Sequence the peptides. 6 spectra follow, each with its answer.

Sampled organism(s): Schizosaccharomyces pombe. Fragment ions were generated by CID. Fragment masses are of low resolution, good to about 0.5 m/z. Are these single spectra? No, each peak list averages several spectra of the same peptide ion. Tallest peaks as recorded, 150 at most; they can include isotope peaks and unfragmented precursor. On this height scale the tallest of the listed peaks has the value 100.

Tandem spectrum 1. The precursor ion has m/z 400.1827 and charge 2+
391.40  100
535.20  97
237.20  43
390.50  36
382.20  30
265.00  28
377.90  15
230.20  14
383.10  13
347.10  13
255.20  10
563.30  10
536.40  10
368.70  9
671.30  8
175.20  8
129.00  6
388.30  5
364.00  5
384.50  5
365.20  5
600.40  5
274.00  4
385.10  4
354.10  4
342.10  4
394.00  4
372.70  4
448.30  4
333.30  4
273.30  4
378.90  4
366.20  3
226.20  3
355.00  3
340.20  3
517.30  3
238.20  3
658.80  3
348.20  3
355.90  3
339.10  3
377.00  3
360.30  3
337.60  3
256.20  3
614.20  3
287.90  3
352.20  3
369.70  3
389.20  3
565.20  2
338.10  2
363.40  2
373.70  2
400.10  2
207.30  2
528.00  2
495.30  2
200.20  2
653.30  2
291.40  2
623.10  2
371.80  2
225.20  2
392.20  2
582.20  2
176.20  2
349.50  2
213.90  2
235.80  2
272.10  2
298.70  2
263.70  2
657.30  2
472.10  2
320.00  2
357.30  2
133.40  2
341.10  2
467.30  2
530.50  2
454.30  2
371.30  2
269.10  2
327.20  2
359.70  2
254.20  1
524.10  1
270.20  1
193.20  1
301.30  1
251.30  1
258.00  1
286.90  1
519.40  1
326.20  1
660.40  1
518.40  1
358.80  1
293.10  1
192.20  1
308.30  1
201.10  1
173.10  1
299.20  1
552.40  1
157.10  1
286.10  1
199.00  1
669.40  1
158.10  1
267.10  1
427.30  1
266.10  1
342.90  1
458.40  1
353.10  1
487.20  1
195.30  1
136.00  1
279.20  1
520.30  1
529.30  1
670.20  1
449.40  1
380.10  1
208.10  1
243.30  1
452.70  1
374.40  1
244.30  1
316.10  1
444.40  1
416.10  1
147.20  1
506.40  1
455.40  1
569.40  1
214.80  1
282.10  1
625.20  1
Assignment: TYSDGTR
Chance of being right: 0.95
Modified residues: none
Formula: C32H50N10O14
Matched intensity: 42%
Fragment annotation: [(175.20, "y1"), (237.20, "a2"), (265.00, "b2"), (333.30, "y3"), (352.20, "b3"), (353.10, "b3 M+1"), (391.40, "precursor-H2O++"), (517.30, "y5-H2O"), (518.40, "y5-H2O M+1"), (535.20, "y5")]

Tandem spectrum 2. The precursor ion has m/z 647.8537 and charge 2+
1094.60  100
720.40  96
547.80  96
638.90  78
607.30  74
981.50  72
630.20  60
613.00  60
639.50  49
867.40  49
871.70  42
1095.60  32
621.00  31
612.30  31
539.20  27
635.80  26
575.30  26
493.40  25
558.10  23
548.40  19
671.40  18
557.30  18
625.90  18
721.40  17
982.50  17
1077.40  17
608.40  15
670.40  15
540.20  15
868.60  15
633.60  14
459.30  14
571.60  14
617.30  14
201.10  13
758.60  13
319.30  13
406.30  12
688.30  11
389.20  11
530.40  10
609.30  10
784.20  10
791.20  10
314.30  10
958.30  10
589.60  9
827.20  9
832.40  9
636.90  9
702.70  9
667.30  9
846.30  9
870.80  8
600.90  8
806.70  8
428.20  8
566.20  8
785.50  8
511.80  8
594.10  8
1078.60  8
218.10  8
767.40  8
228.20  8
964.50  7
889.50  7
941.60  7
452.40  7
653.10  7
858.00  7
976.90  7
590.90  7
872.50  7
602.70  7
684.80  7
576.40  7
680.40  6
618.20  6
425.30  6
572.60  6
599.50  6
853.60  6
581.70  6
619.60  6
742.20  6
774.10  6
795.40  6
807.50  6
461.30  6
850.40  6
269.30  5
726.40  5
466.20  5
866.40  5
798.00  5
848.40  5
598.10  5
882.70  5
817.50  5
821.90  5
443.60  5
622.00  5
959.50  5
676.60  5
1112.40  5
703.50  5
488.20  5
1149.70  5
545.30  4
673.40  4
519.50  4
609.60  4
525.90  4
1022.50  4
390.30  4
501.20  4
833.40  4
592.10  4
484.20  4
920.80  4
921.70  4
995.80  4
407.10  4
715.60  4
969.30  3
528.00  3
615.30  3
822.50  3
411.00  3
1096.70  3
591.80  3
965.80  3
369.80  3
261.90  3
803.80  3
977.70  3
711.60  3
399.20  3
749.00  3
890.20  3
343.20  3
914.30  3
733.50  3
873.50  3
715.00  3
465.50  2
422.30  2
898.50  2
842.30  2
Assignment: TVLNFINSSTAK
Chance of being right: 0.99
Modified residues: none
Formula: C57H95N15O19
Matched intensity: 46%
Fragment annotation: [(201.10, "b2"), (218.10, "y2"), (314.30, "b3"), (319.30, "y3"), (389.20, "y4-NH3"), (390.30, "y4-NH3 M+1"), (406.30, "y4"), (407.10, "y4 M+1"), (428.20, "b4"), (493.40, "y5"), (547.80, "y10++"), (557.30, "b5-H2O"), (575.30, "b5"), (576.40, "b5 M+1"), (607.30, "y6"), (608.40, "y6 M+1"), (638.90, "precursor-H2O++"), (670.40, "b6-H2O"), (671.40, "b6-NH3"), (688.30, "b6"), (720.40, "y7"), (721.40, "y7 M+1"), (850.40, "y8-NH3"), (867.40, "y8"), (868.60, "y8 M+1"), (889.50, "b8"), (964.50, "y9-NH3"), (981.50, "y9"), (982.50, "y9 M+1"), (1094.60, "y10"), (1095.60, "y10 M+1")]

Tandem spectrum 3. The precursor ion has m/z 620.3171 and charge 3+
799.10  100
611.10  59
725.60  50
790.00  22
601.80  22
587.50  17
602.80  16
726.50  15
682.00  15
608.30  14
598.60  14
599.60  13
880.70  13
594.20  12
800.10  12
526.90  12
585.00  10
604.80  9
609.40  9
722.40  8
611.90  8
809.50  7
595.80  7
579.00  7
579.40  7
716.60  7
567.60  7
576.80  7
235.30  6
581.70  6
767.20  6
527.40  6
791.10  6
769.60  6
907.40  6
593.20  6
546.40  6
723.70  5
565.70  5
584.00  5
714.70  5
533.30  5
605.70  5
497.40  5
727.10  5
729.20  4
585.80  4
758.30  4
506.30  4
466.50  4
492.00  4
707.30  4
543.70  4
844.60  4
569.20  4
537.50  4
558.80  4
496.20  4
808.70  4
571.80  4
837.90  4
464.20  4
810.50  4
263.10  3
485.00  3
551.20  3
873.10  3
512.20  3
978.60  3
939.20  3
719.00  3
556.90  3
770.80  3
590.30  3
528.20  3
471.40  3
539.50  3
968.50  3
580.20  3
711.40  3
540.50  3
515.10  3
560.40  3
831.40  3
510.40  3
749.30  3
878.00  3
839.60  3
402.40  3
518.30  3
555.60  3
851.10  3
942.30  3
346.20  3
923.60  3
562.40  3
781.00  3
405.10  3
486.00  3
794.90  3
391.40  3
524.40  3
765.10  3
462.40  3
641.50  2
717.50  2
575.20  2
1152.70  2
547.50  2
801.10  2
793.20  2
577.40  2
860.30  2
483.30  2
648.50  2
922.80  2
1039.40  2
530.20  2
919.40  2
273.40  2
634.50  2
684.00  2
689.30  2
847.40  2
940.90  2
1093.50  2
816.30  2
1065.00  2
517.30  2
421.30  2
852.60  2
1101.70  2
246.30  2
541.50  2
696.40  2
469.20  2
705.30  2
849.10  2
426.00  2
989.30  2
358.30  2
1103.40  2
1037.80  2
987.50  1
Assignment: VYM[+15.9949]SPLTEISPEHLAR
Chance of being right: 0.99
Modified residues: oxidation on M3
Formula: C82H131N21O26S
Matched intensity: 31%
Fragment annotation: [(263.10, "b2"), (587.50, "y15+++"), (594.20, "b5"), (608.30, "y5-NH3"), (682.00, "y12++"), (707.30, "b6"), (722.40, "y6"), (725.60, "y13++"), (790.00, "y14-H2O++"), (799.10, "y14++"), (809.50, "y7"), (810.50, "y7 M+1"), (880.70, "y15++"), (1152.70, "y10")]

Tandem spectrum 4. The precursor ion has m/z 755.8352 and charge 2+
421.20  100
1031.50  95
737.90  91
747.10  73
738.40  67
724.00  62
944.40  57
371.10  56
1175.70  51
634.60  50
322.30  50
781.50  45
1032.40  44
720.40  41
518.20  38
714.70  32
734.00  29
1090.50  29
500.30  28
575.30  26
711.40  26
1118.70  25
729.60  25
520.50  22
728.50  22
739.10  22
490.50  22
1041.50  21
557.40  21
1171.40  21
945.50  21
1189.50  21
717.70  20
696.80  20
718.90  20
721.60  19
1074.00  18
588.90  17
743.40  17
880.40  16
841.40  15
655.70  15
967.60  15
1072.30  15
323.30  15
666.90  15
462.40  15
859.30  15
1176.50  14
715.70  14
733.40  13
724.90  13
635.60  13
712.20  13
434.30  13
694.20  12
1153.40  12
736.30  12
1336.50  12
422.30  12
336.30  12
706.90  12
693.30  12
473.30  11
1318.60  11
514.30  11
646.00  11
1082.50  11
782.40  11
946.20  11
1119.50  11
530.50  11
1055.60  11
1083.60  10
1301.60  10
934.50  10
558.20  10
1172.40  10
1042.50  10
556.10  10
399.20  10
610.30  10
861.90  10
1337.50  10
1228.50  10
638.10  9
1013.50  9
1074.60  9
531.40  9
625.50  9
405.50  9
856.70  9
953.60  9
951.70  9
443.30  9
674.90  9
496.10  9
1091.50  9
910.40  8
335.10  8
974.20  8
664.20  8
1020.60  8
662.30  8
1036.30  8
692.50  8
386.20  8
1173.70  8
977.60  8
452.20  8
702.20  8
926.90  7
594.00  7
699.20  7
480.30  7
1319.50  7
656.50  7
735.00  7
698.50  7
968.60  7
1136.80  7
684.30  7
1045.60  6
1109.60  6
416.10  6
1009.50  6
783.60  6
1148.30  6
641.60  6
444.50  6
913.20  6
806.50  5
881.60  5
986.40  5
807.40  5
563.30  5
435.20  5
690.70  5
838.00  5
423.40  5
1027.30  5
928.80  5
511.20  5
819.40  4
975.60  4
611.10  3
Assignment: YGDGSSYM[+15.9949]NVVFR
Chance of being right: 0.99
Modified residues: oxidation on M8
Formula: C66H95N17O22S
Matched intensity: 34%
Fragment annotation: [(322.30, "y2"), (336.30, "b3"), (421.20, "y3"), (422.30, "y3 M+1"), (452.20, "a5"), (462.40, "b5-H2O"), (480.30, "b5"), (520.50, "y4"), (634.60, "y5"), (635.60, "y5 M+1"), (747.10, "precursor-H2O++"), (781.50, "y6"), (782.40, "y6 M+1"), (859.30, "b8-H2O"), (944.40, "y7"), (945.50, "y7 M+1"), (1031.50, "y8"), (1032.40, "y8 M+1"), (1090.50, "b10"), (1091.50, "b10 M+1"), (1118.70, "y9"), (1119.50, "y9 M+1"), (1175.70, "y10"), (1176.50, "y10 M+1"), (1189.50, "b11"), (1318.60, "b12-H2O"), (1336.50, "b12"), (1337.50, "b12 M+1")]

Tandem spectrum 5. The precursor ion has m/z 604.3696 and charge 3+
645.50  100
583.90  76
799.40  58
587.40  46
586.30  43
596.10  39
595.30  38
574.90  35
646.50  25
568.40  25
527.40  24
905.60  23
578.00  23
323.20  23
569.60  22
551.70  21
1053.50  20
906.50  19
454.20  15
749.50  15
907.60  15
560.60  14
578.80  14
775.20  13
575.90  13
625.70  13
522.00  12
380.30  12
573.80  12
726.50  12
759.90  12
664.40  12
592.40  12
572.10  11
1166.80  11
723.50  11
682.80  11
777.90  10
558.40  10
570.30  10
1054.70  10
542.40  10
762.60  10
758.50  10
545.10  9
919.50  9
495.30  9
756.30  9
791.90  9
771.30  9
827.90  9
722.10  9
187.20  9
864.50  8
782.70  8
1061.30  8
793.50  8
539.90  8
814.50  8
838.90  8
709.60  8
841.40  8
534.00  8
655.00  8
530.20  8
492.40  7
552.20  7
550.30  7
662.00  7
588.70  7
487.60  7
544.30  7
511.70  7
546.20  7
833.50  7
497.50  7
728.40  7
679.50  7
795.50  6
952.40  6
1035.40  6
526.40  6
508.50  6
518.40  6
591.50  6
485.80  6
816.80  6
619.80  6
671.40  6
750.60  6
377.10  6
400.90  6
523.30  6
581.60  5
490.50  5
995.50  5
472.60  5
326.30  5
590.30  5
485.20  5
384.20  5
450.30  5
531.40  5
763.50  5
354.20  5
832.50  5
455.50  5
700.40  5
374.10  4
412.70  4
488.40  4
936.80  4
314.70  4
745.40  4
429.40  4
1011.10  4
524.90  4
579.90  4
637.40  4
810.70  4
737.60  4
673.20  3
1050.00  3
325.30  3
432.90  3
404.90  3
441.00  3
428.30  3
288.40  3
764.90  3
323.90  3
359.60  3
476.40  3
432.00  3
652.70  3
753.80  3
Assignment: TIVVVSHGIFLPFLLR
Chance of being right: 0.99
Modified residues: none
Formula: C89H143N21O19
Matched intensity: 32%
Fragment annotation: [(187.20, "a2"), (323.20, "y5++"), (454.20, "b9++"), (527.40, "b10++"), (574.90, "b11-H2O++"), (583.90, "b11++"), (645.50, "y5"), (646.50, "y5 M+1"), (749.50, "y13++"), (758.50, "y6"), (762.60, "b14++"), (793.50, "b8"), (799.40, "y14++"), (905.60, "y7"), (1053.50, "b10"), (1054.70, "b10 M+1"), (1166.80, "b11")]

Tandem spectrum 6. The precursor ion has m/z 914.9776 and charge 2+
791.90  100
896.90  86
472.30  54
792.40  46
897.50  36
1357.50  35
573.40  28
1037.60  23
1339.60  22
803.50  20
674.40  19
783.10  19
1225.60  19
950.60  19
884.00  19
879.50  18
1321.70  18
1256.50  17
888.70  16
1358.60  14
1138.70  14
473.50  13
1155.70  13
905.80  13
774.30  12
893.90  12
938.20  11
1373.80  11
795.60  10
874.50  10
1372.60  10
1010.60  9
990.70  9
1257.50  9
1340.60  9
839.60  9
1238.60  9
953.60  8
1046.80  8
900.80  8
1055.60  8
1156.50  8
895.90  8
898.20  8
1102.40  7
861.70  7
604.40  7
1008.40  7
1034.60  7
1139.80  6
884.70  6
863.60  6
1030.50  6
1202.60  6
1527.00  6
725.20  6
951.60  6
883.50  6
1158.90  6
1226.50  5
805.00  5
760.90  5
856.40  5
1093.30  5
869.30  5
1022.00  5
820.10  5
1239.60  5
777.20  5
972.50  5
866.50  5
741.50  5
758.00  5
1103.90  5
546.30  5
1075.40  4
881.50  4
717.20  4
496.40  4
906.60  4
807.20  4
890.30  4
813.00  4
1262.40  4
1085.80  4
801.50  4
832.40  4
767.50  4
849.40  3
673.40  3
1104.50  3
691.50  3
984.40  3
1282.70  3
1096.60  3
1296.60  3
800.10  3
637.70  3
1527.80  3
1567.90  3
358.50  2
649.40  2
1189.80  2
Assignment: VFPLFSTSFETTPISR
Chance of being right: 0.99
Modified residues: none
Formula: C86H129N19O25
Matched intensity: 43%
Fragment annotation: [(472.30, "y4"), (573.40, "y5"), (604.40, "b5"), (673.40, "b6-H2O"), (674.40, "y6"), (691.50, "b6"), (783.10, "y14-H2O++"), (791.90, "y14++"), (792.40, "b7"), (803.50, "y7"), (879.50, "b8"), (950.60, "y8"), (951.60, "y8 M+1"), (1037.60, "y9"), (1138.70, "y10"), (1139.80, "y10 M+1"), (1155.70, "b10"), (1156.50, "b10 M+1"), (1225.60, "y11"), (1226.50, "y11 M+1"), (1238.60, "b11-H2O"), (1239.60, "b11-H2O M+1"), (1339.60, "b12-H2O"), (1340.60, "b12-H2O M+1"), (1372.60, "y12"), (1567.90, "b14")]